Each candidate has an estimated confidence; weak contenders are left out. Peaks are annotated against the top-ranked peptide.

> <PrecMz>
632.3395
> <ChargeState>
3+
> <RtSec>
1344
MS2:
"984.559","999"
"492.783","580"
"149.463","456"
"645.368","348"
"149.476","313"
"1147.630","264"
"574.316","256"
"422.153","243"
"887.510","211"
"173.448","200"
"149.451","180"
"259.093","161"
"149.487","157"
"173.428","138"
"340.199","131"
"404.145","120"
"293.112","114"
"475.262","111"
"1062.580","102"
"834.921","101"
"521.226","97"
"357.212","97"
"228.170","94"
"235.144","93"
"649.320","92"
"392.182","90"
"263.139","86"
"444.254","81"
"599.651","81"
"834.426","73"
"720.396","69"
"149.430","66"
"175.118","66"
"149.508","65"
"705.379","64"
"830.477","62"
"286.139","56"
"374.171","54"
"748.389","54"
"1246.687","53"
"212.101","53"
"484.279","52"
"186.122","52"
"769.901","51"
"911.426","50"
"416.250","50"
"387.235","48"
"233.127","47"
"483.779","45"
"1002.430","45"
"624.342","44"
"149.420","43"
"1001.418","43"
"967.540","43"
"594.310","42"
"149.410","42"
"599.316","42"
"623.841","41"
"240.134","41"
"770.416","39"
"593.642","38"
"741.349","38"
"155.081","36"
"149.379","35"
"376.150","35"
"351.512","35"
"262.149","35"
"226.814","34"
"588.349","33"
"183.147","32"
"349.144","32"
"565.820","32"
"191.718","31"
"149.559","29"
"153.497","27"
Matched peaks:
175.12	y1
262.15	y2
475.26	y4
588.35	y5
645.37	y6
387.24	y7(2+)
830.48	y8
887.51	y9
444.25	y9(2+)
984.56	y10
492.78	y10(2+)
1147.63	y11
574.32	y11(2+)
1246.69	y12
623.84	y12(2+)
705.38	y13(2+)
769.90	y14(2+)
834.43	y15(2+)
599.32	y16(3+)
228.17	b2
357.21	b3
649.32	b5
748.39	b6
967.54	y10-NH3
483.78	y10-H2O(2+)
720.40	a6
155.08	int(PG)
186.12	int(GK)
212.10	int(PGG)
235.14	int(YV-CO)
259.09	int(EE)
263.14	int(YV)
293.11	int(EY)
340.20	int(PGGK)
374.17	int(EYV-H2O)
392.18	int(EYV)
404.15	int(EEY-H2O)
422.15	int(EEY)
521.23	int(EEYV)
484.28	y10-H2O(2+) isotope
599.65	y16(3+) isotope
624.34	y12(2+) isotope
834.92	y15(2+) isotope
ID: VKEEYVYPGGKGINVSR
ID confidence: confident, 99%
Modified residues: none; Elemental formula: C85H135N23O26; Calculated monoisotopic mass: 1893.9949 Da; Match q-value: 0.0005; Protein: Tagatose-6-phosphate kinase (fruK, Q185E1); Protein's organism: Clostridioides difficile; Observed mass: 1893.997 Da

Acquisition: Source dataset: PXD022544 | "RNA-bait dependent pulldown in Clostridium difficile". The sample is from Clostridioides difficile 630. Bait RNAs coupled to adaptor-biotin streptavidin Dynabeads M-270; lysate applied, washed, eluted with LDS sample buffer; LC-MS/MS on Orbitrap Fusion. The sample: strain: 630; material: cell lysate; extract: RNA-bait pull-down eluate (streptavidin beads). Proteolysis was carried out with trypsin. Acquisition details: instrument Orbitrap Fusion, fragmentation HCD.